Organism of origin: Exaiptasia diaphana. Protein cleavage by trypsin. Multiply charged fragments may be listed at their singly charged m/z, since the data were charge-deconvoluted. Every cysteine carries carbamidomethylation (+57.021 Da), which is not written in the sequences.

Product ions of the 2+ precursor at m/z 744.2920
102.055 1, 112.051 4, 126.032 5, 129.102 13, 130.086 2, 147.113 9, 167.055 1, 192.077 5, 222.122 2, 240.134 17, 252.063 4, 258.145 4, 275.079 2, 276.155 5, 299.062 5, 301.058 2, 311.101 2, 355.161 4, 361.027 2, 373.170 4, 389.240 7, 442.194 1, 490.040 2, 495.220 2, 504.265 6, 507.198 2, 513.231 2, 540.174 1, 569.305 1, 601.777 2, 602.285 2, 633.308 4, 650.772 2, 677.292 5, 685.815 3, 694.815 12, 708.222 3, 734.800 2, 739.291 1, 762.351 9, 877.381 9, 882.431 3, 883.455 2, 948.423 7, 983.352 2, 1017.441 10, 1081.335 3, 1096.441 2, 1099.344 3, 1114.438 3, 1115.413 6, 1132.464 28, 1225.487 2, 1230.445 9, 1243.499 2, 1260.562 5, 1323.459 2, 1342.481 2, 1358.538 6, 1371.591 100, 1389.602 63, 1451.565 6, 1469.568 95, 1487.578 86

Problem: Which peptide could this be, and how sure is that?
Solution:
1) EKDS[Phospho]ADEEDLEK (99%)

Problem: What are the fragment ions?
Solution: 102.055 (a(1)); 129.102 (y(1)-18); 130.086 (y(1)-17); 147.113 (y(1)); 240.134 (b(2)-18); 258.145 (b(2)); 276.155 (y(2)); 355.161 (b(3)-18); 373.170 (b(3)); 389.240 (y(3)); 442.194 (b(4)-98); 504.265 (y(4)); 513.231 (b(5)-98); 540.174 (b(4)); 633.308 (y(5)); 708.222 (b(6)-18); 762.351 (y(6)); 877.381 (y(7)); 948.423 (y(8)); 1017.441 (y(9)-98); 1081.335 (b(9)-18); 1099.344 (b(9)); 1115.413 (y(9)); 1132.464 (y(10)-98); 1230.445 (y(10)); 1243.499 (b(11)-98); 1260.562 (y(11)-98); 1323.459 (b(11)-18); 1358.538 (y(11)); 1487.578 (precursor)

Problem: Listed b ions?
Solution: b2, b3, b4 and b9.

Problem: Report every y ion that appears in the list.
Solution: y1, y2, y3, y4, y5, y6, y7, y8, y9, y10 and y11.

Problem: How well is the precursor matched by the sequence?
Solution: Theoretical m/z 744.2929; mass error -1.2 ppm.